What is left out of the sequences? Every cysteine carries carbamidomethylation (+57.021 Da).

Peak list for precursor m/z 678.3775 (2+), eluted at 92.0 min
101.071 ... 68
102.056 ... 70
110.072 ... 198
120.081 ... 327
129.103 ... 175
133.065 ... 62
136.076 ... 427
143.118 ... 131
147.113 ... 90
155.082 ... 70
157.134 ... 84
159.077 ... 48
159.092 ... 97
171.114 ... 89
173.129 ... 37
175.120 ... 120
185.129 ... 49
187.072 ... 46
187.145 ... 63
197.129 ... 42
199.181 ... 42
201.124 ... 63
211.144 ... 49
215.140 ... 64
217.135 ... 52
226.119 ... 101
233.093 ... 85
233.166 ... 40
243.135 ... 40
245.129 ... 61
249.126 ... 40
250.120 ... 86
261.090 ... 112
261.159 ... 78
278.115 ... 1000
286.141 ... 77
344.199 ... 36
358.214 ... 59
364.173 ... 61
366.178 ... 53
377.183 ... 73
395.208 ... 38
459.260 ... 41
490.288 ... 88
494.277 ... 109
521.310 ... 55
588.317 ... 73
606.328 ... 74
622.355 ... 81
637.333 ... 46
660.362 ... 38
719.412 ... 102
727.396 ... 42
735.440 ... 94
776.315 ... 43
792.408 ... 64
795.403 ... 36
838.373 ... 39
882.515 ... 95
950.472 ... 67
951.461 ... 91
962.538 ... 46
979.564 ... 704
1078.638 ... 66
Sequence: YNVPFLTFINK [0.99]
Modifications: none
Theoretical neutral mass: 1354.7285 Da
Precursor error: +8.8 ppm
Explained intensity: 63%
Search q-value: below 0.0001
Order not shown by the fragments: Y1-N2, F8-I9
Peaks accounted for:
101.071 ... 68 ?
102.056 ... 70 ?
110.072 ... 198 ?
120.081 ... 327 imm F
129.103 ... 175 y_1-H2O
133.065 ... 62 ?
136.076 ... 427 imm Y
143.118 ... 131 ?
147.113 ... 90 y_1
155.082 ... 70 ?
157.134 ... 84 ?
159.077 ... 48 ?
159.092 ... 97 ?
171.114 ... 89 ?
173.129 ... 37 ?
175.120 ... 120 ?
185.129 ... 49 ?
187.072 ... 46 ?
187.145 ... 63 internal-LT-CO
197.129 ... 42 internal-VP
199.181 ... 42 ?
201.124 ... 63 ?
211.144 ... 49 ?
215.140 ... 64 internal-LT
217.135 ... 52 internal-PF-CO
226.119 ... 101 ?
233.093 ... 85 ?
233.166 ... 40 ?
243.135 ... 40 ?
245.129 ... 61 internal-PF
249.126 ... 40 internal-TF
250.120 ... 86 a_2
261.090 ... 112 b_2-NH3
261.159 ... 78 y_2
278.115 ... 1000 b_2
286.141 ... 77 ?
344.199 ... 36 internal-VPF
358.214 ... 59 internal-PFL
364.173 ... 61 ?
366.178 ... 53 ?
377.183 ... 73 b_3
395.208 ... 38 ?
459.260 ... 41 internal-PFLT
490.288 ... 88 y_8(2+)
494.277 ... 109 ?
521.310 ... 55 y_4
588.317 ... 73 ?
606.328 ... 74 internal-PFLTF
622.355 ... 81 y_5
637.333 ... 46 ?
660.362 ... 38 ?
719.412 ... 102 internal-PFLTFI
727.396 ... 42 ?
735.440 ... 94 y_6
776.315 ... 43 ?
792.408 ... 64 ?
795.403 ... 36 ?
838.373 ... 39 ?
882.515 ... 95 y_7
950.472 ... 67 ?
951.461 ... 91 ?
962.538 ... 46 y_8-NH3
979.564 ... 704 y_8
1078.638 ... 66 y_9

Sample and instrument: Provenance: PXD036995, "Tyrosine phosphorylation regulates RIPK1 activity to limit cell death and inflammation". Species: Homo sapiens. The peptides come from proteins digested with trypsin. MS/MS on Orbitrap Fusion, fragmentation by HCD.